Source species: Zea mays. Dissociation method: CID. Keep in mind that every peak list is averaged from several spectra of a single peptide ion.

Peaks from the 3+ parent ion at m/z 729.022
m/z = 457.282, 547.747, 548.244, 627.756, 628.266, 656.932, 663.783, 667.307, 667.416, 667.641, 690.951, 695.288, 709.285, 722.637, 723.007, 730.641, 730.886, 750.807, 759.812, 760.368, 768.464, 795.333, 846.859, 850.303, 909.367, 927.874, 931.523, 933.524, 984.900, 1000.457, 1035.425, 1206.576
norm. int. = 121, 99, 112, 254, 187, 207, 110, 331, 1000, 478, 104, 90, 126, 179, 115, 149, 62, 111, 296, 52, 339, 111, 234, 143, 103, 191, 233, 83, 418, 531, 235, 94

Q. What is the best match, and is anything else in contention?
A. {"GKPDMHEAIDC[+57.0215]YTPIRPGK": "99%"}

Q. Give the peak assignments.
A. 457.282 y4, 547.747 b10^2, 548.244 b10^2 iso1, 627.756 b11^2, 628.266 b11^2 iso1, 667.307 y17^3, 667.416 y6, 667.641 y17^3 iso1, 709.285 b12^2, 723.007 precursor-H2O^3, 750.807 b13-H2O^2, 759.812 b13^2, 760.368 y13^2, 768.464 y7, 795.333 b7, 931.523 y8, 1000.457 y17^2, 1206.576 y10